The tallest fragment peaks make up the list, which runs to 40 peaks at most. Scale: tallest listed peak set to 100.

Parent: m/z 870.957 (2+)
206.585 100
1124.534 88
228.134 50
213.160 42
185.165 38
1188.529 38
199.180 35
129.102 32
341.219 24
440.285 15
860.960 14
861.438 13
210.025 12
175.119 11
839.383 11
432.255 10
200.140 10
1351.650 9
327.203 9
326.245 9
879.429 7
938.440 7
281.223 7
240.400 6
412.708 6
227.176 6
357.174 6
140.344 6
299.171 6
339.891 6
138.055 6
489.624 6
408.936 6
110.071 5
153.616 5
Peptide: VIINIPYEYM[Oxidation]GAVSR
Conf.: strong, 90%
Elemental formula: C79H125N19O23S; Share of listed intensity explained: 49%; Backbone bonds with an ion: 6 of 14; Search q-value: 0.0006; Source protein: Elongation factor 2 (fusA, P61877); Residues: 629-643; Protein's organism: Pyrococcus furiosus; Neutral mass: 1739.899 Da; Residues the ladder does not order: V1-I2, P6-G11, A12-S14
Peak annotations: 175.119: y1; 185.165: a2; 213.160: b2; 228.134: GAV internal; 326.245: b3; 341.219: IIN internal; 432.255: y4; 440.285: b4; 1124.534: y10-CH4SO; 1188.529: y10

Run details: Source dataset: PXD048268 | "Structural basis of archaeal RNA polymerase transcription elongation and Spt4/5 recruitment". The biological source of the sample is Pyrococcus furiosus. Sample conditions: material: His-tag affinity eluate from cell lysate; genotype: His-tagged rpoD (RNA polymerase subunit D); treatment: pulldown bait: His-tagged RNA polymerase; time: 12 hours growth; medium: half-strength SME with yeast extract, peptone, pyruvate; setting: 95 °C, anaerobic. Proteins were subjected to digestion with trypsin. Tandem mass spectra were obtained on Q Exactive HF.